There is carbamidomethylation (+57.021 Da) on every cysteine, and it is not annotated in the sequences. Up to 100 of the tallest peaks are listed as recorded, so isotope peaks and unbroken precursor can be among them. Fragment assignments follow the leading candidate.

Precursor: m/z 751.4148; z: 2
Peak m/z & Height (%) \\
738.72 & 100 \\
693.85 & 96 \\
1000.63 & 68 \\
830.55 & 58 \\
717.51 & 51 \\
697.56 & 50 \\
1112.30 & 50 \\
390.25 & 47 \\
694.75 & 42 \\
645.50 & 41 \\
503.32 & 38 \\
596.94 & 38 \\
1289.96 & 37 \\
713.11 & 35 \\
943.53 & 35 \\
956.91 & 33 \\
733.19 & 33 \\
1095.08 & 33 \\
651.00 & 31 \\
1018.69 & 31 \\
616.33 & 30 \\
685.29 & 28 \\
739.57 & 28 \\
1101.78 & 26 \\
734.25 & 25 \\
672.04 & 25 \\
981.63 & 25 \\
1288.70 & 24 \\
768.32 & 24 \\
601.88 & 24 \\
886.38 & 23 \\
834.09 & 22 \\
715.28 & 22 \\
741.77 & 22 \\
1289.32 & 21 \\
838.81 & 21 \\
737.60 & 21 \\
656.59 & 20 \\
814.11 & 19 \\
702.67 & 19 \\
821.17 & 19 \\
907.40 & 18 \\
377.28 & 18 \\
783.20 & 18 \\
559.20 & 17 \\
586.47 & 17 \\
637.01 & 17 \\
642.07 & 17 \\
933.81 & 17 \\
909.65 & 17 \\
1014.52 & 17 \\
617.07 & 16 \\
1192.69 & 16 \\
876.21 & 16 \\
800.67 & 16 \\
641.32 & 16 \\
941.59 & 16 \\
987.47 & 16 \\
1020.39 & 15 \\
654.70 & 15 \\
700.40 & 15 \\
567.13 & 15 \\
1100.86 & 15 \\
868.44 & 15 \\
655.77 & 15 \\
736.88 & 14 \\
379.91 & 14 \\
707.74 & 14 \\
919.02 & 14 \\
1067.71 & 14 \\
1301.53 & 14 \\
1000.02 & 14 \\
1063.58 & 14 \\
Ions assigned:
390.25: y3 +NEK
503.32: y4 +L
616.33: y5 +I
717.51: y6 +T
830.55: y7 +L
943.53: y8 +L
1014.52: y9 +A
651.00: y12 2+ +SQA
559.20: b6
886.38: b9 +LLT
700.40: y6-NH3
1067.71: y10-H2O
868.44: b9-H2O
981.63: b10-H2O
First choice: NSSQAALLTILNEK - very strong, 99%
Monoisotopic mass: 1500.8148 Da | Error: +0.2 ppm | Explained intensity: 22% | Backbone bonds with an ion: 8 of 13 | Order not fixed by the main ion series: N1-S2, S3-A5, N12-K14

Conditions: The analysed material came from Oryza sativa. Sample conditions: material: undifferentiated cultured cells; extract: tryptic digest. Proteins were cut into peptides with trypsin. Mass spectrometer used: LTQ Orbitrap. Fragments were measured at unit resolution, so match them within 0.5 m/z.